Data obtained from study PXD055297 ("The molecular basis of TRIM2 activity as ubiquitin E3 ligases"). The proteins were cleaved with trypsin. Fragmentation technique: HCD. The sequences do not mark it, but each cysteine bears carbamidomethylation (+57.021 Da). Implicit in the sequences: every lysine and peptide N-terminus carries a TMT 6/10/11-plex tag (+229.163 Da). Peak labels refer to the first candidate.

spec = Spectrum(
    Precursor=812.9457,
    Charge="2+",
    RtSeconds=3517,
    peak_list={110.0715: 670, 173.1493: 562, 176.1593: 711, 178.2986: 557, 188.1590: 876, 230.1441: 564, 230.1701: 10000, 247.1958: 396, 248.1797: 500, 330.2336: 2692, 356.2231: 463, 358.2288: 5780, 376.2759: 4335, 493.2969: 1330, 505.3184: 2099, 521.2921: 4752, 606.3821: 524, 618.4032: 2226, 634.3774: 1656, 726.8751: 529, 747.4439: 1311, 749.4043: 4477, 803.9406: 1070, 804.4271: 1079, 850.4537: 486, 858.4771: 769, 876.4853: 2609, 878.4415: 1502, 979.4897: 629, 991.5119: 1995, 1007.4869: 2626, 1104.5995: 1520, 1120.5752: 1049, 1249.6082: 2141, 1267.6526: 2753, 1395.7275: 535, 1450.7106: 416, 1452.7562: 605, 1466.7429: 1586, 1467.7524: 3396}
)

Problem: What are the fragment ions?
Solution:
mz,ion
376.2759,y1 +K
505.3184,y2 +E
618.4032,y3 +L
747.4439,y4 +E
876.4853,y5 +E
991.5119,y6 +D
1104.5995,y7 +I
1267.6526,y8 +Y
358.2288,b1 +Q
521.2921,b2 +Y
634.3774,b3 +I
749.4043,b4 +D
878.4415,b5 +E
1007.4869,b6 +E
1120.5752,b7 +L
1249.6082,b8 +E
858.4771,y5-H2O
330.2336,a1
493.2969,a2
606.3821,a3
850.4537,a5
979.4897,a6
803.9406,precursor-H2O++
804.4271,precursor-NH3++
230.1701,tag ion

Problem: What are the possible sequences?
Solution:
* QYIDEELEK 99%

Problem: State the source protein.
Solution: Histone-lysine N-methyltransferase SETDB1 (Setdb1, O88974, Mus musculus), residues 42 to 50.

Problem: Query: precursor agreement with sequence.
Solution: The m/z calculates to 812.9454, so the error is +0.4 ppm.

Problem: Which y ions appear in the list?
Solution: y1, y2, y3, y4, y5, y6, y7 and y8.